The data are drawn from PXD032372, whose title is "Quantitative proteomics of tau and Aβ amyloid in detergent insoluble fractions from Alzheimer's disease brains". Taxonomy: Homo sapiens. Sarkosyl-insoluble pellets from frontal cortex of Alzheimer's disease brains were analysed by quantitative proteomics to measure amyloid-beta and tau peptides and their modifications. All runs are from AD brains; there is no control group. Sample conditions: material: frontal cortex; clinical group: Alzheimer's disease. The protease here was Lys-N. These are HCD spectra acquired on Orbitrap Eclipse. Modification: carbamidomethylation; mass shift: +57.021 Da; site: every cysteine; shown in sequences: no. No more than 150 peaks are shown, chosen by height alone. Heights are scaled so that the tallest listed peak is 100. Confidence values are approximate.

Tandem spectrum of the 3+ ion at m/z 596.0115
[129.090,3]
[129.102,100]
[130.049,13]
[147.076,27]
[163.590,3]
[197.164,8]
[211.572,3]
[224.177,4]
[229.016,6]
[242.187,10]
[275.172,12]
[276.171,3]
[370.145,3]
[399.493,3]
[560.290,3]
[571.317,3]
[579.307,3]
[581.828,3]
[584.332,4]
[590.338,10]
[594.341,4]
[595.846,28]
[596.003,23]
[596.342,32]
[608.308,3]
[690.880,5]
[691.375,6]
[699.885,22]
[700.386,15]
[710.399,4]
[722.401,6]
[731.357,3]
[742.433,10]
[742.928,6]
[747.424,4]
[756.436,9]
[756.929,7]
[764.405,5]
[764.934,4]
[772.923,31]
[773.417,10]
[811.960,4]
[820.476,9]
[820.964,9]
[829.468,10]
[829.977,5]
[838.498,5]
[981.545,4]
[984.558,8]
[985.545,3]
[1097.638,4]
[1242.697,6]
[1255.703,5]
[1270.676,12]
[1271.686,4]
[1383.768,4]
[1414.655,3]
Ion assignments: 147.076 is y1, 275.172 is y2, 984.558 is y8, 1097.638 is y9, 1255.703 is y11, 722.401 is y13 2+, 772.923 is y14 2+, 829.468 is y15 2+, 242.187 is b2, 594.341 is b11 2+, 699.885 is b13 2+, 756.436 is b14 2+, 820.476 is b15 2+, 130.049 is y1-NH3, 764.405 is y14-NH3 2+, 820.964 is y15-NH3 2+, 224.177 is b2-H2O, 690.880 is b13-H2O 2+, 691.375 is b13-NH3 2+, 747.424 is b14-H2O 2+, 811.960 is b15-NH3 2+, 590.338 is precursor-NH3 3+, 700.386 is b13 2+ isotope, 829.977 is y15 2+ isotope
ID: KLTSTSAITRQPNIKQ (prob. 99%)
Modifications: none; Monoisotopic mass: 1785.0108 Da; Share of listed intensity explained: 42%; Bond coverage: 10 of 15; Protein match: Phosphofurin acidic cluster sorting protein 1 (PACS1, Q6VY07); Protein positions: 317-332; Organism: Homo sapiens